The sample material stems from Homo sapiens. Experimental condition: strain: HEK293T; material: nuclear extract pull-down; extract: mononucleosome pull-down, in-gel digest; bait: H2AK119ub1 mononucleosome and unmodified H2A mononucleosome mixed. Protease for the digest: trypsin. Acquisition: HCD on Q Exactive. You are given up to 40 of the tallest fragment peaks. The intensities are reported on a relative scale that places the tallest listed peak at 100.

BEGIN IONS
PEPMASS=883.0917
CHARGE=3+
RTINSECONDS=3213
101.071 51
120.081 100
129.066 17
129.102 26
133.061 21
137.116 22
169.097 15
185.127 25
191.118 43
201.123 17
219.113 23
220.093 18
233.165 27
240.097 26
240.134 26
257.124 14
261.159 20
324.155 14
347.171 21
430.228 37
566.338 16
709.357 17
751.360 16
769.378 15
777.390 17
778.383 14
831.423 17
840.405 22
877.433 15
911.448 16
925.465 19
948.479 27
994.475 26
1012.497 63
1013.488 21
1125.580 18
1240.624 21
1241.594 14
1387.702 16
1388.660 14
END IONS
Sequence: AFQQSVEQDNLFDISTEEGSTK[Label:13C(6)15N(2)]R[Label:13C(6)15N(4)]
Confidence: fairly high
Theoretical neutral mass: 2646.2528 Da
Matched intensity: 56%
Bond coverage: 9 of 22
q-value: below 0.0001
From protein: Protein RRP5 homolog (PDCD11, Q14690)
Location: 22-44
Ion assignments:
  101.071 immonium Q
  120.081 immonium F
  185.127 y1
  191.118 a2
  201.123 internal-IS
  219.113 b2
  233.165 internal-LF-CO
  257.124 internal-QQ
  261.159 internal-LF
  347.171 b3
  566.338 y5
  877.433 prec-NH3(3+)
  925.465 y8
  994.475 y9-H2O
  1012.497 y9
  1125.580 y10
  1240.624 y11
  1387.702 y12